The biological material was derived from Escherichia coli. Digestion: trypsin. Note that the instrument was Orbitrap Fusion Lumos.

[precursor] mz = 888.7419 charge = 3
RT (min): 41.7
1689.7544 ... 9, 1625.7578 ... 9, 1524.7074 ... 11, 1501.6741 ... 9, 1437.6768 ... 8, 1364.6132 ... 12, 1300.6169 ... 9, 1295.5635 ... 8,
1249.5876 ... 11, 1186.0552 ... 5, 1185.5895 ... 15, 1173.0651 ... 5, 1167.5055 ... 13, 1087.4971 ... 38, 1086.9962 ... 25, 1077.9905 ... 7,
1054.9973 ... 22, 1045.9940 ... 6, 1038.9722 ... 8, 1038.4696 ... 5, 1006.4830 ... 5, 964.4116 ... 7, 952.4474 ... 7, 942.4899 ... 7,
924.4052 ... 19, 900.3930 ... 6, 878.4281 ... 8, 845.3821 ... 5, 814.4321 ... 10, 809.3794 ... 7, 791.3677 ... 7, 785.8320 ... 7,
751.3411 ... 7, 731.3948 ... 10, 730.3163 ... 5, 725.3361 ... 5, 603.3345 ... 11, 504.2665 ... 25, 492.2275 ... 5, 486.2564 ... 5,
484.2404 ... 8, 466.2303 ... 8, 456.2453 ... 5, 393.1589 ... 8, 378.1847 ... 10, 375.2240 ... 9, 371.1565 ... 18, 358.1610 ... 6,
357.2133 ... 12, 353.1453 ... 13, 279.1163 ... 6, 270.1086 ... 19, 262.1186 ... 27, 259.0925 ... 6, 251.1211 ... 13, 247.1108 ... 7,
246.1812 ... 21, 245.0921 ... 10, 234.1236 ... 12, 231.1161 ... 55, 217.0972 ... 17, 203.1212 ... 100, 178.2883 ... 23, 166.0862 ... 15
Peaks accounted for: 203.1212 = a2, 231.1161 = b2, 234.1236 = int(FN-CO), 246.1812 = y2, 251.1211 = int(MF-CO), 259.0925 = int(EE), 262.1186 = int(FN), 270.1086 = int(PGD), 279.1163 = int(MF), 357.2133 = y3-H2O, 358.1610 = int(VEE), 371.1565 = int(PGDT), 375.2240 = y3, 378.1847 = b3, 393.1589 = int(MFN), 484.2404 = int(PGDTI), 486.2564 = y4-H2O, 492.2275 = b4, 504.2665 = y4, 603.3345 = y5, 731.3948 = y6, 751.3411 = y12 2+, 814.4321 = y7-CH4SO, 845.3821 = y14 2+, 878.4281 = y7, 942.4899 = y8-CH4SO, 952.4474 = y16 2+, 1006.4830 = y8, 1038.4696 = y18 2+, 1038.9722 = y18 2+ 13C, 1054.9973 = y19-CH4SO 2+, 1077.9905 = y19-H2O 2+, 1086.9962 = y19 2+, 1087.4971 = y19 2+ 13C, 1185.5895 = y10-CH4SO, 1249.5876 = y10, 1300.6169 = y11-CH4SO, 1364.6132 = y11, 1437.6768 = y12-CH4SO, 1501.6741 = y12, 1524.7074 = y13-CH4SO, 1625.7578 = y14-CH4SO, 1689.7544 = y14
Plausible peptides:
1. VMFNPGDTITSHDGWQM(+15.99)QVEEVK	0.99
PTMs: oxidation on M17
Molecular formula: C115H174N30O39S2
Precursor error: +1.6 ppm
Bond coverage: 16 of 22
From protein: RNA polymerase-associated protein RapA (rapA, P60241)
Organism: Escherichia coli
Observed mass: 2663.204 Da
Residues the ladder does not order: V1-M2, G6-D7, T8-I9, T10-S11, G14-W15, V22-K23